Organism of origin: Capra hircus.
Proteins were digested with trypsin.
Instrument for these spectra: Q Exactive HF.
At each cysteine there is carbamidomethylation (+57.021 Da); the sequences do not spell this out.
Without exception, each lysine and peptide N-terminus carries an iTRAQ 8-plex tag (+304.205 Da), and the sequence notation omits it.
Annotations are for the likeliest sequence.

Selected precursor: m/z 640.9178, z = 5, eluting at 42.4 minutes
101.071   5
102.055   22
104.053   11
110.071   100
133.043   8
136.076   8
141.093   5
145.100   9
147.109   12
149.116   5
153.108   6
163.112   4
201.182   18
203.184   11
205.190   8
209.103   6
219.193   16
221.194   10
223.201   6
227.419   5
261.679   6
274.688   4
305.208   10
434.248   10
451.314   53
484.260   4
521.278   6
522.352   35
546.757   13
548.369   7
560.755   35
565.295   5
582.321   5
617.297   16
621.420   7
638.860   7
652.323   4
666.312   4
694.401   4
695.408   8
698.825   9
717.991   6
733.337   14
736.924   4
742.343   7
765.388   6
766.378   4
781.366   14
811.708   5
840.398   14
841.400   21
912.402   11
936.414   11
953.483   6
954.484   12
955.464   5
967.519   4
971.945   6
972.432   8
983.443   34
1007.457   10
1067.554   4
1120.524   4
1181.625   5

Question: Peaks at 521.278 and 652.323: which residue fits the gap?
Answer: A gap of 131.045 fits methionine (M), residue mass 131.040.

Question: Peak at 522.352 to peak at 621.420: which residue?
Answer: Delta = 99.068; match: valine (V) (residue mass 99.068).

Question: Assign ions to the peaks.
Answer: 451.314 [y1 +K], 522.352 [y2 +A], 261.679 [y2++], 621.420 [y3 +V], 521.278 [b2 +SE], 652.323 [b3 +M], 781.366 [b4 +E], 912.402 [b5 +M], 983.443 [b6 +A], 560.755 [b7++ +H], 617.297 [b8++ +L], 698.825 [b9++ +Y], 742.343 [b10++ +S], 936.414 [b13++ +LCD], 1007.457 [b15++ +AA], 733.337 [b10-H2O++], 209.103 [int AH], 101.071 [imm(Q)], 102.055 [imm(E)], 104.053 [imm(M)], 110.071 [imm(H)], 133.043 [imm(C(cam))], 136.076 [imm(Y)], 305.208 [intact tag]

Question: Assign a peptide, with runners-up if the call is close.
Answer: SEMEMAHLYSLCDAAHAQTEVAK
Chance of being right: 99%

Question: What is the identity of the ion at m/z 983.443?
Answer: It is b6 at m/z 983.443: the first 6 residues (SEMEMA), charge 1+.

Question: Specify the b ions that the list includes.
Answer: b2, b3, b4, b5, b6, b7, b8, b9, b10, b13 and b15.